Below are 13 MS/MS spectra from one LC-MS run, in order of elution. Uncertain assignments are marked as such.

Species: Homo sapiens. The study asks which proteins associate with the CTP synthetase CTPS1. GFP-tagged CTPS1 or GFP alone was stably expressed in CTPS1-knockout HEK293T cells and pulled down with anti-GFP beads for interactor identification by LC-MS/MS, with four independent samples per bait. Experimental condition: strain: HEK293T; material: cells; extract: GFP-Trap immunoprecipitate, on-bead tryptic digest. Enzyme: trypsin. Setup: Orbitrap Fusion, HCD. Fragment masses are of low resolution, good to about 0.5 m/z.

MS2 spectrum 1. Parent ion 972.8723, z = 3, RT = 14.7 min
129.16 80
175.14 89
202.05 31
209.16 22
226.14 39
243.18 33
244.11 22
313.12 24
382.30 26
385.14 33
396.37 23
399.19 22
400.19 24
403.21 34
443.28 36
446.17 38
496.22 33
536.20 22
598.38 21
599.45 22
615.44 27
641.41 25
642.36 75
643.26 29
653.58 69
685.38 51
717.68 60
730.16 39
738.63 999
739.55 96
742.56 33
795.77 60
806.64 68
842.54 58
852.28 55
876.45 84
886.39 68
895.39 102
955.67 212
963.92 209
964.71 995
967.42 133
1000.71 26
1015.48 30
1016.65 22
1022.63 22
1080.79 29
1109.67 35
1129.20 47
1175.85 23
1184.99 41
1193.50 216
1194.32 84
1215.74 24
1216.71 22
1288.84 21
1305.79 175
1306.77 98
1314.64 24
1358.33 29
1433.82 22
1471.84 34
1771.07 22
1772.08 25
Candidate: NSSNKPAVTTKSPAVKPAAAPKQPVGGGQK at M+1
Probability correct: 0.20
Not ruled out: NSSNKPAVTTKSPAVKPAAAPKQ(deam)PVGGGQK, probability 0.10
Neutral mass: 2915.595 Da (M+1 peak)
Peak annotations (best match): 446.17 = y5, 642.36 = y7, 1305.79 = y14, 653.58 = y14++, 1433.82 = y15, 717.68 = y15++, 1193.50 = y25++, 876.45 = y27+++, 202.05 = b2, 403.21 = b4, 1215.74 = b12, 129.16 = y1-H2O, 385.14 = b4-H2O, 643.26 = y7 isotope, 1216.71 = b12 isotope, 1306.77 = y14 isotope

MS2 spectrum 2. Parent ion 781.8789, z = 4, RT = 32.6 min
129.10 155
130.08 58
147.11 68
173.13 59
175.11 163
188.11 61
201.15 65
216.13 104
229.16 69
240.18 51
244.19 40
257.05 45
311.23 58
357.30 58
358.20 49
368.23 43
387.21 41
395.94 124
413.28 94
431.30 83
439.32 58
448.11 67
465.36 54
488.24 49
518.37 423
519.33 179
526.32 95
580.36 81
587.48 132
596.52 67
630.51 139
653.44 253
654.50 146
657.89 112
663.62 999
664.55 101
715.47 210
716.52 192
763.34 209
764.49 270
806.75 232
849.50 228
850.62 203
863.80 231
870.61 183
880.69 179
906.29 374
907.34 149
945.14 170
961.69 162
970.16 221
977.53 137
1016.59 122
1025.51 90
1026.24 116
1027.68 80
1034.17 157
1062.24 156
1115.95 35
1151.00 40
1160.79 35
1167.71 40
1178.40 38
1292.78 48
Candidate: NTNTINNGTQQQAQSMTTTIKPGDDW(kyn)KK
Probability correct: 0.90
Formula: C128H210N40O49S
Monoisotopic mass: 3123.4891 Da
Species: Homo sapiens
Neutral mass: 3123.486 Da
Peak annotations: 147.11 = y1, 465.36 = y3, 580.36 = y4, 849.50 = y7, 977.53 = y8, 596.52 = y10++, 1292.78 = y11, 806.75 = y14++, 870.61 = y15++, 906.29 = y16++, 970.16 = y17++, 1034.17 = y18++, 216.13 = b2, 431.30 = b4, 129.10 = y1-H2O, 413.28 = b4-H2O, 526.32 = b5-H2O, 188.11 = a2

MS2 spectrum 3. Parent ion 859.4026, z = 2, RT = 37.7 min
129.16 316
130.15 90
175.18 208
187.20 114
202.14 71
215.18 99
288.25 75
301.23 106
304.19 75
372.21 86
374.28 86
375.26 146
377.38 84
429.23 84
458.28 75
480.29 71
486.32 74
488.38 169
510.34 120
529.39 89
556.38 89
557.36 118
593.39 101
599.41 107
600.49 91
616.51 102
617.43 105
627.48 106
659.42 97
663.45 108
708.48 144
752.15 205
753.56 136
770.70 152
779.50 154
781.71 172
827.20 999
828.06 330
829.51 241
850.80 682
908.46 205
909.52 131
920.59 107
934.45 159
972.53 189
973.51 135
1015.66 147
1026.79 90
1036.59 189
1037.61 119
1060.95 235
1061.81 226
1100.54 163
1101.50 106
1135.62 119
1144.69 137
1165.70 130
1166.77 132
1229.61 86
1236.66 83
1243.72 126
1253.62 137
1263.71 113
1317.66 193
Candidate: LTSDAEKESVM(ox)MFGR at M+1
Probability correct: 0.85
Not ruled out: LTSDAEKESVMM(ox)FGR at M+1, probability 0.15
Formula: C71H117N19O26S2
Monoisotopic mass: 1715.7859 Da
Species: Homo sapiens
Neutral mass: 1716.791 Da (M+1 peak)
Peak annotations (best match): 175.18 = y1, 510.34 = y4, 972.53 = y8, 1100.54 = y9, 1229.61 = y10, 708.48 = y12++, 752.15 = y13++, 215.18 = b2, 488.38 = b5, 617.43 = b6, 599.41 = b6-H2O, 187.20 = a2, 850.80 = precursor-NH3++, 973.51 = y8 isotope, 1101.50 = y9 isotope

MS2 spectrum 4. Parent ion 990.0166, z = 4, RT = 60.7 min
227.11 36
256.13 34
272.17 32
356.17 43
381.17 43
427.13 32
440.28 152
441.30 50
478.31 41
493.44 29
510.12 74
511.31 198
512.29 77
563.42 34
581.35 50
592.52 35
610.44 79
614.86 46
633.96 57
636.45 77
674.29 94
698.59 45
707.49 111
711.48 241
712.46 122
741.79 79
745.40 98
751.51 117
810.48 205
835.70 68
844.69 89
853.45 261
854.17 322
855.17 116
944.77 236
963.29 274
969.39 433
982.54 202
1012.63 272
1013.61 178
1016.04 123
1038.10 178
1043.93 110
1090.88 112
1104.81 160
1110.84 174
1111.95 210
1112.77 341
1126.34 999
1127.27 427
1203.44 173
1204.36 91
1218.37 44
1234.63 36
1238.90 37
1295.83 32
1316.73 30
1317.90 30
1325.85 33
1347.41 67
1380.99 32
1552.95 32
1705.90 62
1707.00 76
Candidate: QERENAARGSEGKPSLTLPASAPGPEEALTTVTVAPAPR at M+1
Probability correct: 0.80
Neutral mass: 3956.037 Da (M+1 peak)
Peak annotations: 272.17 = y2, 440.28 = y4, 511.31 = y5, 256.13 = y5++, 610.44 = y6, 711.48 = y7, 810.48 = y8, 1012.63 = y10, 563.42 = y11++, 1325.85 = y13, 1705.90 = y17, 853.45 = y17++, 478.31 = b8++, 614.86 = b11++, 707.49 = b13++, 963.29 = b18++, 1090.88 = b21++, 1126.34 = b22++, 1203.44 = b24++, 1380.99 = b27++, 944.77 = b28+++, 1038.10 = b20-H2O++, 982.54 = y30+++ or b29+++, 1016.04 = b30+++ or y21++, 441.30 = y4 isotope, 512.29 = y5 isotope, 712.46 = y7 isotope, 1013.61 = y10 isotope, 1707.00 = y17 isotope

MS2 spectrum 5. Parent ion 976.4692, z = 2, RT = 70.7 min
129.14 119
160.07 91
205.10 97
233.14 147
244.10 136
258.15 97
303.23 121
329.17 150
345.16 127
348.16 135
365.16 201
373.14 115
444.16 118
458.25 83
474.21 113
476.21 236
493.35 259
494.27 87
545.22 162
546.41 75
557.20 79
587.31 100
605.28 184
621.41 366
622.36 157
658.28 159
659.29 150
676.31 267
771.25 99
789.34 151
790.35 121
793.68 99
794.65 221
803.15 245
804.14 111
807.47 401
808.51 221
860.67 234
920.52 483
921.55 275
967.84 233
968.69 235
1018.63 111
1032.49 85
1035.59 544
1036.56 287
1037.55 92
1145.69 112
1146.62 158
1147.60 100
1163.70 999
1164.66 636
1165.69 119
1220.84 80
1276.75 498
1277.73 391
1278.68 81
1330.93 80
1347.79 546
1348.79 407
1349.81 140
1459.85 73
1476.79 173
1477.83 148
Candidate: MTDQEAIQDLWQW(kyn)RK
Probability correct: 0.90
Formula: C85H130N24O27S
Monoisotopic mass: 1950.9258 Da
Species: Homo sapiens
Neutral mass: 1950.924 Da
Peak annotations: 303.23 = y2, 493.35 = y3, 621.41 = y4, 807.47 = y5, 920.52 = y6, 1035.59 = y7, 1163.70 = y8, 1276.75 = y9, 1347.79 = y10, 1476.79 = y11, 803.15 = y12++, 860.67 = y13++, 233.14 = b2, 348.16 = b3, 476.21 = b4, 605.28 = b5, 676.31 = b6, 789.34 = b7, 1032.49 = b9, 129.14 = y1-H2O, 1146.62 = y8-NH3, 458.25 = b4-H2O, 587.31 = b5-H2O, 658.28 = b6-H2O, 205.10 = a2, 1145.69 = b10 or y8-H2O, 967.84 = precursor-H2O++, 494.27 = y3 isotope, 622.36 = y4 isotope, 808.51 = y5 isotope, 921.55 = y6 isotope, 1036.56 = y7 isotope, 1147.60 = y8-NH3 isotope, 1164.66 = y8 isotope, 1277.73 = y9 isotope, 1348.79 = y10 isotope, 1477.83 = y11 isotope

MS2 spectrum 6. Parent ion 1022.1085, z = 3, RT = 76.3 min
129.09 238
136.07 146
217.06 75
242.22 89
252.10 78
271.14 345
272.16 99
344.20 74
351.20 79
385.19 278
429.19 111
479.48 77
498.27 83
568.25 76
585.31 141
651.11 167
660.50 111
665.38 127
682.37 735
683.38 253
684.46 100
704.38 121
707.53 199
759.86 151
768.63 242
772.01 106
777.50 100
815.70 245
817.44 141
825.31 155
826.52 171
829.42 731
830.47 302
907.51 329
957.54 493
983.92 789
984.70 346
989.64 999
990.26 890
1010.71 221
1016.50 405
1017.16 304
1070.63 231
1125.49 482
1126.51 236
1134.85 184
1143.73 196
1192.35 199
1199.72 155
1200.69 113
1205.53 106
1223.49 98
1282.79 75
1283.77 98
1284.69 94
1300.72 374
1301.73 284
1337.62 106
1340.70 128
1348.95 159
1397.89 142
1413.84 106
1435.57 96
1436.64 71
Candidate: DTYSDRSGSSS(ph)PDSEITELKFPSINHD
Probability correct: 0.40
Not ruled out: DTYSDRSGS(ph)SSPDSEITELKFPSINHD, probability 0.20; DTYS(ph)DRSGSSSPDSEITELKFPSINHD, probability 0.20; DTYSDRSGSS(ph)SPDSEITELKFPSINHD, probability 0.10
Species: Homo sapiens
Neutral mass: 3063.304 Da
Peak annotations (best match): 271.14 = y2, 385.19 = y3, 498.27 = y4, 585.31 = y5, 682.37 = y6, 829.42 = y7, 957.54 = y8, 479.48 = y8++, 1070.63 = y9, 1199.72 = y10, 1300.72 = y11, 651.11 = y11++, 1413.84 = y12, 707.53 = y12++, 772.01 = y13++, 815.70 = y14++, 983.92 = y26+++, 217.06 = b2, 825.31 = b7, 1223.49 = b11, 1435.57 = b13, 826.52 = b15++, 1192.35 = b21++, 1340.70 = b24++, 1397.89 = b25++, 568.25 = y5-NH3, 665.38 = y6-NH3, 1282.79 = y11-H2O, 1125.49 = b11-H3PO4, 1205.53 = b11-H2O, 1337.62 = b13-H3PO4, 777.50 = b15-H3PO4++, 817.44 = b15-H2O++, 1348.95 = b25-H3PO4++, 989.64 = precursor-H3PO4+++, 1016.50 = precursor-H2O+++, 136.07 = imm. Y, 683.38 = y6 isotope, 830.47 = y7 isotope, 1126.51 = b11-H3PO4 isotope, 1200.69 = y10 isotope, 1301.73 = y11 isotope, 1436.64 = b13 isotope

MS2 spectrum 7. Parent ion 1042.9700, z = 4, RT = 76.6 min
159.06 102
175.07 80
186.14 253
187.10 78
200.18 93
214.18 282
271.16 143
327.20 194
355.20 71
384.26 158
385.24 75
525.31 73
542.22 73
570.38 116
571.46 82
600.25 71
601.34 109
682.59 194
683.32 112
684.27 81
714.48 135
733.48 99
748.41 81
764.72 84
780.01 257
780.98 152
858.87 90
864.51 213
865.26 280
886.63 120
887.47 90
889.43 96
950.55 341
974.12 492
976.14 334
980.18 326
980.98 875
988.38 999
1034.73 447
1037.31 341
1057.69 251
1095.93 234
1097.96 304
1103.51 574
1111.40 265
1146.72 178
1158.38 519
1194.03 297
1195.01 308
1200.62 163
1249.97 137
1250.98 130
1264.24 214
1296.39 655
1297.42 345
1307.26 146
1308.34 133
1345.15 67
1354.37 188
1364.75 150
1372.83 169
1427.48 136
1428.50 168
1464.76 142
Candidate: NVLGWQDANSTEFDPTTSHPVVVDMPEHNPGQMGGTM(ox)R at M+1
Probability correct: 0.40
Not ruled out: NVLGWQDANSTEFDPTTSHPVVVDMPEHN(deam)PGQM(ox)GGTMR, probability 0.30; NVLGWQDANSTEFDPTTSHPVVVDMPEHN(deam)PGQMGGTM(ox)R, probability 0.10
Neutral mass: 4167.851 Da (M+1 peak)
Peak annotations (best match): 175.07 = y1, 950.55 = y9, 601.34 = y11++, 714.48 = y13++, 780.01 = y14++, 1034.73 = y19++, 1146.72 = y21++, 764.72 = y21+++, 1296.39 = y24++, 864.51 = y24+++, 214.18 = b2, 327.20 = b3, 384.26 = b4, 570.38 = b5, 186.14 = a2, 542.22 = a5, 1427.48 = y13 or y26++, 159.06 = imm. W

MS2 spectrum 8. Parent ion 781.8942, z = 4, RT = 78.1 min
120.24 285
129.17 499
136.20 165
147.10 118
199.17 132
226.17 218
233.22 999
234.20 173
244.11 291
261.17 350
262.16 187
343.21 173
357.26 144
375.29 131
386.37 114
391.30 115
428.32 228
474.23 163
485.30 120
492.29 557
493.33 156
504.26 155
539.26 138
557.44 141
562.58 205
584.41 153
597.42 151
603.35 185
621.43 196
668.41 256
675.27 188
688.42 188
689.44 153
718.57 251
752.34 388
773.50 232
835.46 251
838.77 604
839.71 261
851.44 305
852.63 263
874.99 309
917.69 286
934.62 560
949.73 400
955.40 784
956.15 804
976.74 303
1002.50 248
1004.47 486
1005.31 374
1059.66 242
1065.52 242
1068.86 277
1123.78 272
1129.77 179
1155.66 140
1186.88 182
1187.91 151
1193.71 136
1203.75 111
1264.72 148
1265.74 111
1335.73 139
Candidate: LFNEVQEKAIEEQMVAAKDVVMEPTM(ox)K at M+1
Probability correct: 0.98
Formula: C135H223N33O45S3
Monoisotopic mass: 3122.5338 Da
Species: Homo sapiens
Neutral mass: 3123.548 Da (M+1 peak)
Peak annotations: 147.10 = y1, 492.29 = y4, 621.43 = y5, 752.34 = y6, 851.44 = y7, 1065.52 = y9, 1193.71 = y10, 597.42 = y10++, 1264.72 = y11, 1335.73 = y12, 668.41 = y12++, 976.74 = y17++, 1068.86 = y19++, 955.40 = y25+++, 1004.47 = y26+++, 261.17 = b2, 375.29 = b3, 504.26 = b4, 603.35 = b5, 1059.66 = b9, 1186.88 = b21++, 129.17 = y1-H2O, 474.23 = y4-H2O, 1123.78 = y20-H2O++, 357.26 = b3-H2O, 1155.66 = b10-NH3, 233.22 = a2, 120.24 = imm. F, 493.33 = y4 isotope, 1265.74 = y11 isotope

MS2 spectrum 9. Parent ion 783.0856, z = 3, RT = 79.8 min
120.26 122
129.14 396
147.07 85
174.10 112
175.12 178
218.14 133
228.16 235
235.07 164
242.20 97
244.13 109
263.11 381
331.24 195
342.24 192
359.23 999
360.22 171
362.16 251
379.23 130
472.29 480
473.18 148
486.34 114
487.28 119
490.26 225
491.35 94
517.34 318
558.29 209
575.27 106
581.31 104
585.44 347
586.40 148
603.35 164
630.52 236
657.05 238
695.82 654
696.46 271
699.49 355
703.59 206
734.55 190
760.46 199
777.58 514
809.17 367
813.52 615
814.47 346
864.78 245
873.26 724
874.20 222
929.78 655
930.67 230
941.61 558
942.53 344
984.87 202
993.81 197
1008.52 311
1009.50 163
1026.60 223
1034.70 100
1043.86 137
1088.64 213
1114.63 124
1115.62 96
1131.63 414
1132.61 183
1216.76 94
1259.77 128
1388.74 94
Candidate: FDVQLKDLEKW(kyn)QNNLLPSR
Probability correct: 0.90
Formula: C105H167N29O32
Monoisotopic mass: 2346.2332 Da
Species: Homo sapiens
Neutral mass: 2346.235 Da
Peak annotations: 175.12 = y1, 359.23 = y3, 472.29 = y4, 585.44 = y5, 699.49 = y6, 813.52 = y7, 941.61 = y8, 1131.63 = y9, 1259.77 = y10, 630.52 = y10++, 1388.74 = y11, 809.17 = y13++, 873.26 = y14++, 929.78 = y15++, 993.81 = y16++, 695.82 = y17+++, 263.11 = b2, 362.16 = b3, 490.26 = b4, 603.35 = b5, 1088.64 = b9, 1216.76 = b10, 1043.86 = b17++, 244.13 = y2-H2O, 342.24 = y3-NH3, 1114.63 = y9-NH3, 235.07 = a2, 360.22 = y3 isotope, 473.18 = y4 isotope, 491.35 = b4 isotope, 586.40 = y5 isotope, 814.47 = y7 isotope, 942.53 = y8 isotope, 1115.62 = y9-NH3 isotope, 1132.61 = y9 isotope

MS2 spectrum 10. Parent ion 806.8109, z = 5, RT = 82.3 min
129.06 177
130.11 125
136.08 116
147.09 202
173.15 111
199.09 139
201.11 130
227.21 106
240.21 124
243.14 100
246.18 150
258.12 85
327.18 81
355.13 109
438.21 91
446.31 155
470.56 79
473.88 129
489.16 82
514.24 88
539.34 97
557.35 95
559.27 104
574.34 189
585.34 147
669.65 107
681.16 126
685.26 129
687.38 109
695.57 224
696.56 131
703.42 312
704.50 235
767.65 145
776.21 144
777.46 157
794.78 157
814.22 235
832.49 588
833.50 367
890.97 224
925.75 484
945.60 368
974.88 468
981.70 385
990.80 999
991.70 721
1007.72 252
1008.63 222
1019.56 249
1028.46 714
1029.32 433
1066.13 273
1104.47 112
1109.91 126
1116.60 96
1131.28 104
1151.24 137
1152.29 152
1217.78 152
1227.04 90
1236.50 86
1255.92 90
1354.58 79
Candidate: ISM(ox)FCHVNPEQVICIHDVSSTYRVPVLLEEQSIVK at M+1
Probability correct: 0.80
Neutral mass: 4029.018 Da (M+1 peak)
Peak annotations: 147.09 = y1, 246.18 = y2, 446.31 = y4, 574.34 = y5, 703.42 = y6, 832.49 = y7, 945.60 = y8, 974.88 = y17++, 1066.13 = y28+++, 201.11 = b2, 925.75 = b24+++, 1109.91 = b29+++, 129.06 = y1-H2O, 557.35 = y5-NH3, 173.15 = a2, 136.08 = imm. Y, 833.50 = y7 isotope

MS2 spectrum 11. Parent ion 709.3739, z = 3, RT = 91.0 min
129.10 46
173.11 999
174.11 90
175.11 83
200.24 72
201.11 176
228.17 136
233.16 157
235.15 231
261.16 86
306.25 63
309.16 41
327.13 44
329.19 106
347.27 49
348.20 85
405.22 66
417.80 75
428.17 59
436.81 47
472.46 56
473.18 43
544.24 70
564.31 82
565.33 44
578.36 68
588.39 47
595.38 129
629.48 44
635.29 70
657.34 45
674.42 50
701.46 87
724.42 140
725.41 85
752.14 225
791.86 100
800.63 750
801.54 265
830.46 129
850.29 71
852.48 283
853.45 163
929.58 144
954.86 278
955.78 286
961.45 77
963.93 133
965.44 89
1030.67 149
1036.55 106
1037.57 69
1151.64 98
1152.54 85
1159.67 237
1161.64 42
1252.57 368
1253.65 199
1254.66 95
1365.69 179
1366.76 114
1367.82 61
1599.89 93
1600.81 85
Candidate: TVQVVPHITDAIQEW(kyn)VMR
Probability correct: 0.90
Formula: C94H152N26O28S
Monoisotopic mass: 2125.0990 Da
Species: Homo sapiens
Neutral mass: 2125.100 Da
Peak annotations: 175.11 = y1, 306.25 = y2, 405.22 = y3, 595.38 = y4, 724.42 = y5, 852.48 = y6, 965.44 = y7, 1036.55 = y8, 1151.64 = y9, 1252.57 = y10, 1365.69 = y11, 752.14 = y12++, 1599.89 = y13, 800.63 = y13++, 850.29 = y14++, 963.93 = y16++, 201.11 = b2, 329.19 = b3, 428.17 = b4, 1161.64 = b11, 578.36 = y4-NH3, 674.42 = y11-H2O++, 173.11 = a2, 791.86 = y13-NH3++ or y13-H2O++, 725.41 = y5 isotope, 853.45 = y6 isotope, 1037.57 = y8 isotope, 1152.54 = y9 isotope, 1253.65 = y10 isotope, 1366.76 = y11 isotope, 1600.81 = y13 isotope

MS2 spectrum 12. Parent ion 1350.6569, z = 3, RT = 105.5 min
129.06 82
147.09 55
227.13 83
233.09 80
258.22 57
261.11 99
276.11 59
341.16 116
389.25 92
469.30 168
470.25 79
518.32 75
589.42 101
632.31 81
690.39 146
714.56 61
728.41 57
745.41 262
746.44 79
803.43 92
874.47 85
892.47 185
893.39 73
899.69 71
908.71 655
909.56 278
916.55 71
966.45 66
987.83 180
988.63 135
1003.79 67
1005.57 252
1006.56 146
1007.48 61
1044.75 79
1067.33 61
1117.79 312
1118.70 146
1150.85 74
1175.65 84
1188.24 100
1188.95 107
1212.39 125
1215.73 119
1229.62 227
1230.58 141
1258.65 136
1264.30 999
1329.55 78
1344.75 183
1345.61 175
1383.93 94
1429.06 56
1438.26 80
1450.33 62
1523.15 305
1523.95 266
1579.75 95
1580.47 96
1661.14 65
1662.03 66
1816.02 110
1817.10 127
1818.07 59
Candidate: no peptide assigned
Neutral mass: 4048.949 Da

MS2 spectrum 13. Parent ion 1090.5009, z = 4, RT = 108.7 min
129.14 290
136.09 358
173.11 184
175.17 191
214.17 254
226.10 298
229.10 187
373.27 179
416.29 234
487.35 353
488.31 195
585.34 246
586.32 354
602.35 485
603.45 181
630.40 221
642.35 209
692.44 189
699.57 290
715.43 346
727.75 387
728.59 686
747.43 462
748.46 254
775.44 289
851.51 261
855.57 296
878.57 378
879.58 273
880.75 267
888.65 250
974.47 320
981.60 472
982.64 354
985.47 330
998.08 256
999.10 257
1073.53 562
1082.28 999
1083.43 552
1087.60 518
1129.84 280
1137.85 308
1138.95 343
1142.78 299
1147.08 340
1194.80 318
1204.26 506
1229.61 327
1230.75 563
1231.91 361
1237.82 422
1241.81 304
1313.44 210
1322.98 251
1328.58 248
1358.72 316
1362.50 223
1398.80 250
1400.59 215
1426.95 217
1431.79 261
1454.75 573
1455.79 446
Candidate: FGMDKIYEGQVEVTGDEYN(deam)VESIDGQPGAFTCYLDAGLAR
Probability correct: 0.15
Not ruled out: FGMDKIYEGQVEVTGDEYNVESIDGQ(deam)PGAFTCYLDAGLAR, probability 0.15; FGMDKIYEGQ(deam)VEVTGDEYNVESIDGQPGAFTCYLDAGLAR, probability 0.10
Neutral mass: 4357.974 Da
Peak annotations (best match): 175.17 = y1, 416.29 = y4, 487.35 = y5, 602.35 = y6, 715.43 = y7, 878.57 = y8, 981.60 = y9, 1229.61 = y11, 1454.75 = y14, 226.10 = b4++, 692.44 = b6, 855.57 = b7, 699.57 = b12++, 1138.95 = b20++, 229.10 = y2-NH3, 585.34 = y6-NH3 or b10++, 136.09 = imm. Y, 603.45 = y6 isotope, 879.58 = y8 isotope, 982.64 = y9 isotope, 1455.79 = y14 isotope